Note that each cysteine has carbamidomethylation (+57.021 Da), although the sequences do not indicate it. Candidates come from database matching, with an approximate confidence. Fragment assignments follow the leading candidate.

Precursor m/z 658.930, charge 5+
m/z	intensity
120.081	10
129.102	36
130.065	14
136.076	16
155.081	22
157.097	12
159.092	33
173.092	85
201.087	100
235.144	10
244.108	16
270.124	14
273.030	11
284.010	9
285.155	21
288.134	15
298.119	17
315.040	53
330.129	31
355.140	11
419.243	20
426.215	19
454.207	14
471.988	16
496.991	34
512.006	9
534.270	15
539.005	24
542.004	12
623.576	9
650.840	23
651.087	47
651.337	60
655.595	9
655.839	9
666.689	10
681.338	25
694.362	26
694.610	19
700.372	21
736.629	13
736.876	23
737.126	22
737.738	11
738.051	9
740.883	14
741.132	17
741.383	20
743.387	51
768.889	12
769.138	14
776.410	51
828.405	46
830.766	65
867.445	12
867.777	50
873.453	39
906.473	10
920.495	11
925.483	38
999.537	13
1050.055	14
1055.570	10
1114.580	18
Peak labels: 201.087: b2, 173.092: a2, 830.766: y21^3+, 776.410: y20^3+, 743.387: y19^3+, 828.405: y6, 873.453: y22^3+, 925.483: y24^3+, 129.102: int GV-CO, 159.092: imm(W), 330.129: b3, 681.338: y5, 700.372: y18^3+, 285.155: int GVQ, 419.243: y3, 1114.580: y19^2+, 136.076: imm(Y), 244.108: int WG, 534.270: y4, 1050.055: y18^2+, 999.537: y17^2+, 157.097: int GV, 920.495: y15^2+, 1055.570: y8, 120.081: imm(F), 906.473: y23^3+, 666.689: y17^3+
Sequence: AEEWGVQYVETSAKTRANVDKVFFDLMR with an M+1 precursor [50%] / AEEWGVQ[+0.9840]YVETSAKTRANVDKVFFDLMR [40%]
Organism: Homo sapiens
Precursor neutral mass: 3289.614 Da (M+1 peak)

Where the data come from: Species sampled: Homo sapiens. Enzymatic digestion was performed using trypsin. The spectra were recorded with HCD fragmentation.